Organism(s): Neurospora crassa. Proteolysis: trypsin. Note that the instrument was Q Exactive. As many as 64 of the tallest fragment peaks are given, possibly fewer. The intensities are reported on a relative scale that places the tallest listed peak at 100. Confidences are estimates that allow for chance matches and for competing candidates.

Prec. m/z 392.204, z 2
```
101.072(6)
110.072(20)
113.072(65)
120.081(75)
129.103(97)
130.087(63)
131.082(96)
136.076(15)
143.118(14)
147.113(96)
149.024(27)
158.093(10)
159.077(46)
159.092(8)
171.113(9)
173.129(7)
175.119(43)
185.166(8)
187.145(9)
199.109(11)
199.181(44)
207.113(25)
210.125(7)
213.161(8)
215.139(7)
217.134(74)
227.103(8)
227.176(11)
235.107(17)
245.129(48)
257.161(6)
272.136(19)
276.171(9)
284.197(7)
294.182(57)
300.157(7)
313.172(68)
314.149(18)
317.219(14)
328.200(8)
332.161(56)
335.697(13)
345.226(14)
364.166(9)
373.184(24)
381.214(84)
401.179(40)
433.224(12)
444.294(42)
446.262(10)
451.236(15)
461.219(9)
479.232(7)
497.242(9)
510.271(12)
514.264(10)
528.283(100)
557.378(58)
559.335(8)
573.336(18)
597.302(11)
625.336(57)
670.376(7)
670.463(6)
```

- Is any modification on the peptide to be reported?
  No.

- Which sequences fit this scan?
  GTPFSFK [0.98]

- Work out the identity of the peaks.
  120.081	immonium F
129.103	y(1)-H2O
130.087	y(1)-NH3
131.082	a(2)
147.113	y(1)
159.077	b(2)
171.113	TP-CO internal
199.109	TP internal
207.113	FS-CO internal
217.134	PF-CO internal
235.107	FS internal
245.129	PF internal
276.171	y(2)-H2O
294.182	y(2)
313.172	y(5)++
314.149	PFS-H2O internal
332.161	PFS internal
381.214	y(3)
479.232	PFSF internal
510.271	y(4)-H2O
528.283	y(4)
625.336	y(5)

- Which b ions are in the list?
  b2.

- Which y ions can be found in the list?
  y1, y2, y3, y4 and y5.

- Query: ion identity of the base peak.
  At m/z 528.283 the ion is y(4), which denotes the last 4 residues (FSFK), charge 1+.